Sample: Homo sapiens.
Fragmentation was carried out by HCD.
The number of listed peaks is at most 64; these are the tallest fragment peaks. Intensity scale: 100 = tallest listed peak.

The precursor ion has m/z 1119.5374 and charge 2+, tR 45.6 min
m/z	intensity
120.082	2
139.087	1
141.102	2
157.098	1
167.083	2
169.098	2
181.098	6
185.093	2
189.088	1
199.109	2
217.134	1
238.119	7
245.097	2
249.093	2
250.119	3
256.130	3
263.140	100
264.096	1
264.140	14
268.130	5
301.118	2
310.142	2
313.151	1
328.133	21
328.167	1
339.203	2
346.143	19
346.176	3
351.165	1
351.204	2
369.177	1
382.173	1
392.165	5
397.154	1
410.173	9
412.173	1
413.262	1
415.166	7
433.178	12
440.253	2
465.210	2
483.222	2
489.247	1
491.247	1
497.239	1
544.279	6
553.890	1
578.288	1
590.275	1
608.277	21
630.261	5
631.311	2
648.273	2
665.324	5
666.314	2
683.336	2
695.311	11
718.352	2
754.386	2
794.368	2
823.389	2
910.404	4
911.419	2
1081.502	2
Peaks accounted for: 120.082 immonium F, 141.102 internal PA-CO, 157.098 internal SP-CO, 167.083 internal SP-H2O, 169.098 internal PA, 181.098 internal PT-H2O, 185.093 internal SP, 189.088 b2, 199.109 internal PT, 238.119 internal SPA-H2O, 245.097 internal M(+15.99)P, 249.093 internal TM(+15.99), 256.130 internal SPA, 263.140 y2, 313.151 internal QSP, 328.133 internal PTM(+15.99)-H2O, 346.143 internal PTM(+15.99), 346.176 y3-CH4SO, 392.165 y3-H2O, 410.173 y3, 433.178 internal SPTM(+15.99), 440.253 internal PASLA, 483.222 b6-H2O, 544.279 y5-CH4SO, 608.277 y5, 631.311 y6-CH4SO, 683.336 b8-H2O, 695.311 y6, 910.404 y8
Suggested sequence: STGSPASLASNLEISQSPTM(+15.99)PF
Certainty: probable
Mods: oxidation on M20 | Monoisotopic mass: 2237.0522 Da | Bond coverage: 6 of 21 | Protein match: TIR domain-containing adapter molecule 1 (TICAM1, Q8IUC6) | Species: Homo sapiens | Neutral mass: 2237.060 Da